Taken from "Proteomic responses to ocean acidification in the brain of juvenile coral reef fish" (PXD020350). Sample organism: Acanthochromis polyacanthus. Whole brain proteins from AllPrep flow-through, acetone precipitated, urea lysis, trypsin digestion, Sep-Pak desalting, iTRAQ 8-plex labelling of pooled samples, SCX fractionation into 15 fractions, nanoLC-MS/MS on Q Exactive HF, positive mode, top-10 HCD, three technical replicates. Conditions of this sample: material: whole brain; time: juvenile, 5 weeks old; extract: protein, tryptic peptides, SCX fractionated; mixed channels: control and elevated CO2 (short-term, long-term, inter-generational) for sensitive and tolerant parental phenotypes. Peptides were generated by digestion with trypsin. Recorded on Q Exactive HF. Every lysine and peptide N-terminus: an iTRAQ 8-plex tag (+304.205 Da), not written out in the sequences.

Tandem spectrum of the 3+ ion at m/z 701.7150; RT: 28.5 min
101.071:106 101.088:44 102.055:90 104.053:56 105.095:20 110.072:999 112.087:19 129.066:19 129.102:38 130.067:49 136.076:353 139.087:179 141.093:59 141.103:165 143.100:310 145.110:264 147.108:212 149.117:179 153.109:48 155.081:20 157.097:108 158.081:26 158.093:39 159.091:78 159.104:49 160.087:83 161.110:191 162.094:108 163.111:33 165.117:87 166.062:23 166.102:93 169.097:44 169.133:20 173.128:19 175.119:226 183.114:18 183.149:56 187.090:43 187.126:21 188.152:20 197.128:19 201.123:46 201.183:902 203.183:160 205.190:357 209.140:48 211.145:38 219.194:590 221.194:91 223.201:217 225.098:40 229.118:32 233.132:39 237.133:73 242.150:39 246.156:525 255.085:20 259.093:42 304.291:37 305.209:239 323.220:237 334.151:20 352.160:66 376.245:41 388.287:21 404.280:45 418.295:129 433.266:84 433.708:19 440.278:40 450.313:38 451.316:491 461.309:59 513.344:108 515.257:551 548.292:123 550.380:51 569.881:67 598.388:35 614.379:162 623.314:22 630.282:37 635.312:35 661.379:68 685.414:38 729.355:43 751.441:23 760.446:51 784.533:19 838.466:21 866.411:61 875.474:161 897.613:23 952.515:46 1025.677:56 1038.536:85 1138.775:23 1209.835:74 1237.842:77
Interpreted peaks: 451.32 y1 +K; 614.38 y2 +Y; 751.44 y3 +H; 838.47 y4 +S; 952.52 y5 +N; 433.27 b1 +Q; 548.29 b2 +D; 661.38 b3 +L; 760.45 b4 +V; 875.47 b5 +D; 1038.54 b6 +Y; 101.07 Q immonium; 110.07 H immonium; 136.08 Y immonium; 305.21 whole tag
Leading candidate: QDLVDYINSHYK
Assignment confidence: firm
Not ruled out: nothing close
Chemical formula: C81[13C]14H147N23[15N]2O28
Theoretical neutral mass: 2102.1258 Da
Backbone bonds with an ion: 11 of 11
Source protein: Mitochondrial-processing peptidase subunit beta (A0A3Q1EBC9)
Residues: 212-223
Species: Acanthochromis polyacanthus
Looks chimeric with: RPLILQLVHVDPGDAR/3 at m/z 701.75, with 175.12 y1; 246.16 y2; 515.26 y5; 630.28 y6; 784.53 b4; 866.41 y8; 897.61 b5; 1025.68 b6